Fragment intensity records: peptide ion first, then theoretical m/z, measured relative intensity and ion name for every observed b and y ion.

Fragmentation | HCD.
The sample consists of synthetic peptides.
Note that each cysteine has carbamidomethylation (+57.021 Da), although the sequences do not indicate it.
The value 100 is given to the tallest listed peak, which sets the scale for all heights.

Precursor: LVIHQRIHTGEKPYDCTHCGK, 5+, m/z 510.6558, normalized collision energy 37
[364.165,100] <y3>
[213.160,61] <b2>
[569.226,58] <y9++>
[501.224,52] <y4>
[877.329,48] <y7>
[1137.445,43] <y9>
[762.302,35] <y6>
[204.134,32] <y2>
[147.113,28] <y1>
[602.271,26] <y5>
[1040.392,25] <y8>
[696.323,19] <y17+++>
[520.700,18] <y8++>
[742.009,17] <y18+++>
[379.820,16] <y9+++>
[381.655,14] <y6++>
[439.168,13] <y7++>
[642.862,10] <b11++>
[251.116,9] <y4++>
[747.462,8] <b6>

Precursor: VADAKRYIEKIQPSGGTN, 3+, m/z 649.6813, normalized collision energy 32
[133.061,100] <y1>
[708.404,35] <b12++>
[532.236,28] <y6>
[234.108,22] <y2>
[907.992,20] <b17++>
[171.113,18] <b2>
[857.468,16] <b16++>
[888.966,14] <y16++>
[587.833,13] <b10++>
[286.140,11] <b3>
[924.484,10] <y17++>
[1046.563,9] <b9>
[800.446,9] <b14++>
[828.957,6] <b15++>
[917.520,6] <b8>
[1415.801,6] <b12>
[831.452,5] <y15++>
[1174.658,4] <b10>
[756.930,4] <b13++>
[1287.742,4] <b11>
[641.373,3] <b6>
[660.295,3] <y7>
[795.934,3] <y14++>
[291.130,2] <y3>
[348.151,2] <y4>
[804.436,2] <b7>
[357.177,2] <b4>
[435.183,2] <y5>
[523.785,2] <b9++>
[459.264,2] <b8++>
[901.474,1] <y9>
[1030.516,1] <y10>
[731.886,1] <y13++>
[485.272,1] <b5>
[321.190,1] <b6++>
[402.722,1] <b7++>

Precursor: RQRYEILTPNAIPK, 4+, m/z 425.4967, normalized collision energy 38
[367.191,100] <b5++>
[244.166,65] <y2>
[423.733,33] <b6++>
[480.275,25] <b7++>
[147.113,16] <y1>
[530.799,14] <b8++>
[636.346,6] <b10++>
[221.138,5] <b3++>
[320.195,5] <y6++>
[357.250,4] <y3>
[302.669,4] <b4++>
[428.287,3] <y4>
[542.330,3] <y5>
[354.201,3] <b8+++>
[639.382,2] <y6>
[846.458,2] <b6>
[472.273,1] <y12+++>
[733.374,1] <b5>
[285.167,1] <b2>
[441.268,1] <b3>
[448.246,1] <b11+++>
[579.325,1] <b9++>
[671.865,1] <b11++>
[959.542,1] <b7>
[122.586,1] <y2++>
[604.331,1] <b4>

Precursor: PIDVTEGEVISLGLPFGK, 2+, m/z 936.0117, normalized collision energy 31
[448.255,100] <y4>
[326.171,77] <b3>
[818.477,31] <y8>
[425.239,31] <b4>
[1446.784,31] <y14>
[1216.694,29] <y12>
[618.361,25] <y6>
[931.561,21] <y9>
[211.144,21] <b2>
[1345.736,20] <y13>
[841.394,16] <b8>
[1660.879,14] <y16>
[1030.630,14] <y10>
[940.462,13] <b9>
[526.287,13] <b5>
[204.134,11] <y2>
[655.330,10] <b6>
[731.445,10] <y7>
[561.340,7] <y5>
[1159.672,7] <y11>
[1545.852,6] <y15>
[1053.546,6] <b10>
[351.203,5] <y3>
[1310.684,4] <b13>
[712.351,4] <b7>
[147.113,3] <y1>
[1140.578,2] <b11>
[1423.768,2] <b14>

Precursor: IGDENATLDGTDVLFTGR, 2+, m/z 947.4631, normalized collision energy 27
[1294.664,100] <y12>
[1080.532,84] <y10>
[965.505,59] <y9>
[1193.616,55] <y11>
[480.257,42] <y4>
[929.421,37] <b9>
[333.188,24] <y3>
[692.409,20] <y6>
[593.341,20] <y5>
[807.436,19] <y7>
[600.262,18] <b6>
[1479.744,18] <y14>
[232.140,17] <y2>
[529.225,15] <b5>
[1365.701,14] <y13>
[701.310,14] <b7>
[175.119,14] <y1>
[286.140,11] <b3>